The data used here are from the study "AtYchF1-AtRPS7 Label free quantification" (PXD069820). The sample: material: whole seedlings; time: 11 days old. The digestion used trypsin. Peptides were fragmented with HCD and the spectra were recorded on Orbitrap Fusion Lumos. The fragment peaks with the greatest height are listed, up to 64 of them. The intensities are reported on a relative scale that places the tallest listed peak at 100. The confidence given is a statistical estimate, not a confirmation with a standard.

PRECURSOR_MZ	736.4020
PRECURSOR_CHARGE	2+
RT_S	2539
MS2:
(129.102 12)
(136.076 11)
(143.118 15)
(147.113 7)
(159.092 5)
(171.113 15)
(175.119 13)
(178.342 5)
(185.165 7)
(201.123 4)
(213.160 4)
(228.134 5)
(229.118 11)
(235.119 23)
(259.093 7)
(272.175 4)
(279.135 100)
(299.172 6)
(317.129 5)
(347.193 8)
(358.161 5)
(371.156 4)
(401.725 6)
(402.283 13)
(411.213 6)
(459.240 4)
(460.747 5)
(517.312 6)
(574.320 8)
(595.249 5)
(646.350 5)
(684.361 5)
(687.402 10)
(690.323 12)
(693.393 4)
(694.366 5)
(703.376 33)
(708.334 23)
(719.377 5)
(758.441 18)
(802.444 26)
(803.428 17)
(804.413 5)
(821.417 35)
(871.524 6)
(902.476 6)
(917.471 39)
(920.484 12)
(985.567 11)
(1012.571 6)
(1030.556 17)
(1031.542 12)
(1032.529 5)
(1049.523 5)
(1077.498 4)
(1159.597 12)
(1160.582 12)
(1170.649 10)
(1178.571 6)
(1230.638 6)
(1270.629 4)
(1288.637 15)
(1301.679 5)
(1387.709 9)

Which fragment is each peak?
[(147.113, "y_1"), (347.193, "y_3"), (574.320, "y_5"), (687.402, "y_6"), (758.441, "y_7"), (871.524, "y_8"), (985.567, "y_9"), (1170.649, "y_11"), (1301.679, "y_12"), (171.113, "b_2"), (129.102, "y_1-H2O"), (143.118, "a_2")]

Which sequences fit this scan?
AVMGQNLALNIAEK (firm, 99%)